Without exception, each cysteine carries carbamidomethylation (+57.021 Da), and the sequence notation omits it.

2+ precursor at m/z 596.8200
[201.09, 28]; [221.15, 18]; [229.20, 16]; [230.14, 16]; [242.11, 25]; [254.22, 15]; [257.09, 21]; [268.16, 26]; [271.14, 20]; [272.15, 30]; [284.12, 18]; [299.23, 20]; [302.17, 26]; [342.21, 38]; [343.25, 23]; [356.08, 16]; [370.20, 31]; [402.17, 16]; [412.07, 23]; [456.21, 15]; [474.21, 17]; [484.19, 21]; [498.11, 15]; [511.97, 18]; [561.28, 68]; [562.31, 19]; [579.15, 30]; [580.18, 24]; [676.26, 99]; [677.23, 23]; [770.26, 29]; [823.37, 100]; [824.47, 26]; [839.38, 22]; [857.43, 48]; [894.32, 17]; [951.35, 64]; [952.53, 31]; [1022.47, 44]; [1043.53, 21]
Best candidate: GLAGAFN(+0.98)SSVLR
Certainty: 0.98
PTMs: deamidation on N7; Calculated monoisotopic mass: 1191.6248 Da; Matched intensity: 59%; Bond coverage: 7 of 11; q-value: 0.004; Protein match: ATP synthase gamma chain (atpG, P37810); Position in protein: 86-97; Protein's organism: Bacillus subtilis; Measured neutral mass: 1191.625 Da; Residues the ladder does not order: G1-L2, S9-R12
Peak annotations: 823.37 (y_7), 676.26 (y_6), 561.28 (y_5), 951.35 (y_9), 1022.47 (y_10), 342.21 (a_5), 370.20 (b_5), 952.53 (y_9 M+1), 824.47 (y_7 M+1), 242.11 (b_3), 677.23 (y_6 M+1), 412.07 (y_7++), 299.23 (b_4), 271.14 (a_4 or y_2-NH3), 562.31 (y_5 M+1), 511.97 (y_10++), 894.32 (y_8), 474.21 (y_4), 456.21 (y_4-H2O)

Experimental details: Sample source (organism): Bacillus subtilis subsp. subtilis NCIB 3610 = ATCC 6051 = DSM 10. Sample conditions: strain: NCIB 3610; material: pellicle biofilm cells; time: 28 h. The digestion used trypsin. Fragmentation was done with HCD. Low-resolution MS/MS; allow 0.5 m/z on fragment masses.